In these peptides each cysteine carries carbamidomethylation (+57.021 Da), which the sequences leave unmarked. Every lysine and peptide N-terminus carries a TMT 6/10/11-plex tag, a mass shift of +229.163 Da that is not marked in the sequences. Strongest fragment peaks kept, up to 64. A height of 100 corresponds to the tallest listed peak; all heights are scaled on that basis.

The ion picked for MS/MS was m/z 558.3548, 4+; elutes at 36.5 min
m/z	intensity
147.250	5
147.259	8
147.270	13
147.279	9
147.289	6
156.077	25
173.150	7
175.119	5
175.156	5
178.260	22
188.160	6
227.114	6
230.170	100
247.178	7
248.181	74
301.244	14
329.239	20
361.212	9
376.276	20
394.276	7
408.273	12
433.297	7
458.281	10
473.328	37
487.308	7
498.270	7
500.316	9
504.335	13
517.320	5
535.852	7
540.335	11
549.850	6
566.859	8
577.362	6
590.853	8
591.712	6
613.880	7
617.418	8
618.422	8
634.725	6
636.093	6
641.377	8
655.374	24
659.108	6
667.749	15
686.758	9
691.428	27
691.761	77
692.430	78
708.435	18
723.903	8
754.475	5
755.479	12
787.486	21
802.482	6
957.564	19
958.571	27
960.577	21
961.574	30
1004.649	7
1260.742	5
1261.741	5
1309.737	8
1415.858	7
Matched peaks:
cleaved tag 230.170
a1 301.244
b1 329.239
y1 376.276
b3++ 408.273
b2 458.281
y2 473.328
b5++ 500.316
b6++ 549.850
y6++ 566.859
y10+++ 591.712
b7++ 613.880
y11+++ 634.725
y9++ 708.435
y5 1004.649
y9 1415.858
Top hit: VEKPSVQSSKPK
Conf.: 99%
PTMs: only the fixed ones | Formula: C89[13C]16H180N20[15N]4O27 | Matched intensity: 29% | Cleavages seen: 8 of 11 | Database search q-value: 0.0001 | Neutral mass: 2229.390 Da | Order not fixed by the main ion series: P4-S5, S8-K10

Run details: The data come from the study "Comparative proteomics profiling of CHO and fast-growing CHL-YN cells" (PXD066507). Organism: Cricetulus griseus. Recorded for this sample: tmt channels: CHO-K1-IgG cells, CHL-YN-IgG cells, lung tissue (triplicates); fraction: 24. The proteins were cleaved with trypsin. Setup: Orbitrap Fusion Lumos, HCD.